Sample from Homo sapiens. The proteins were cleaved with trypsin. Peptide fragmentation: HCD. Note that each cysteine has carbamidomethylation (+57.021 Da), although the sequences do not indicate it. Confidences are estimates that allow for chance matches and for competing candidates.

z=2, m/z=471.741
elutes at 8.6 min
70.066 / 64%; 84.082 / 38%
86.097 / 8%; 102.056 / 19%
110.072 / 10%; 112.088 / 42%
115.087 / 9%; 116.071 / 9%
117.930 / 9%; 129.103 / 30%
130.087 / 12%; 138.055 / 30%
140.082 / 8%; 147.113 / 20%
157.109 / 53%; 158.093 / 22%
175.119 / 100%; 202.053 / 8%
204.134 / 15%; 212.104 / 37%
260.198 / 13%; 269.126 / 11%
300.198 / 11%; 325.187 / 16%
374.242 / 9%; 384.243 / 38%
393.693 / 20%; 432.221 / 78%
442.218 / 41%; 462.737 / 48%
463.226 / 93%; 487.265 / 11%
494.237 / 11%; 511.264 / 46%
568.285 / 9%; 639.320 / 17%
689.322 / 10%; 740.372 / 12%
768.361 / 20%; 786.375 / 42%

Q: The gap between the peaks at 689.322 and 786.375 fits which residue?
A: The residue mass of proline (P) is 97.053, which matches the gap of 97.053.

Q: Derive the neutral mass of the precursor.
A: 941.467 Da, calculated as (m/z − 1.00728) × 2.

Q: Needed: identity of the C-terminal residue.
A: Arginine, written R.

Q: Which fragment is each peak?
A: 175.119 y1 +R; 432.221 y4 +GAE; 689.322 y7 +AAD; 786.375 y8 +P; 393.693 y8(2+); 511.264 b5; 568.285 b6 +G; 639.320 b7 +A; 768.361 b8 +E; 157.109 y1-H2O; 158.093 y1-NH3; 494.237 b5-NH3; 740.372 a8; 462.737 p-H2O(2+); 463.226 p-NH3(2+); 70.066 Imm-P; 102.056 Imm-E; 112.088 Imm-R-NH3

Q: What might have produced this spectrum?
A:
1. RPAADGAER: confident, 99%

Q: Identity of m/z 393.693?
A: The annotation at m/z 393.693 is y8(2+), which stands for the last 8 residues (PAADGAER), charge 2+.

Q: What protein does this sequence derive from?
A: DNA polymerase alpha subunit B (POLA2, Q14181), residues 578 to 586.

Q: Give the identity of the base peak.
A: The peak at m/z 175.119 is y1: the last residue (R), charge 1+.

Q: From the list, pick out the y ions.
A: y1, y4, y7 and y8.